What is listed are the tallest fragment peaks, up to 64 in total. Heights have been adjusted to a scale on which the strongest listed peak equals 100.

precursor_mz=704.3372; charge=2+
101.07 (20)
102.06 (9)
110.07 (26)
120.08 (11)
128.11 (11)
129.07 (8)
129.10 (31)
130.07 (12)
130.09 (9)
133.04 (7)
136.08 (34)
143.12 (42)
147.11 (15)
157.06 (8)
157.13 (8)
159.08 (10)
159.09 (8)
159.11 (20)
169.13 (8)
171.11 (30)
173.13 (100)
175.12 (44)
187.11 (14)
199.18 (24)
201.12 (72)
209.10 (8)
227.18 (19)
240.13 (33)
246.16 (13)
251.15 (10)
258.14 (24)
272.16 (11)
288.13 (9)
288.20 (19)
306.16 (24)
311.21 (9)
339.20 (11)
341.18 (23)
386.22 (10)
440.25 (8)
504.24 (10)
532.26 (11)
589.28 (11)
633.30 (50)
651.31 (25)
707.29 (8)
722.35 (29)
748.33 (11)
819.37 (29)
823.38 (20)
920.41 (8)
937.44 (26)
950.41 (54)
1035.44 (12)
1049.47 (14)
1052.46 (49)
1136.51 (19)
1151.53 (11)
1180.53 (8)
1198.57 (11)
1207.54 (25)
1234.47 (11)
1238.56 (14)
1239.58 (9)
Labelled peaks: 175.12 y(1) | 306.16 y(2) | 532.26 y(4) | 633.30 y(5) | 748.33 y(6) | 819.37 y(7) | 950.41 y(8) | 1049.47 y(9) | 1136.51 y(10) | 1207.54 y(11) | 201.12 b(2) | 272.16 b(3) | 341.18 b(4)-H2O | 440.25 b(5)-H2O | 173.13 a(2) | 240.13 internal VAS-H2O | 258.14 internal VAS | 102.06 immonium E
Peptide call: TVASVMADTPEMR
Confidence: near certain
Modifications: none
Elemental formula: C57H98N16O21S2
Explained intensity: 44%
Measured neutral mass: 1406.660 Da
Order not shown by the fragments: T1-V2, P10-E11

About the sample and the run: Digestion: trypsin. The technique used to fragment the peptides was HCD.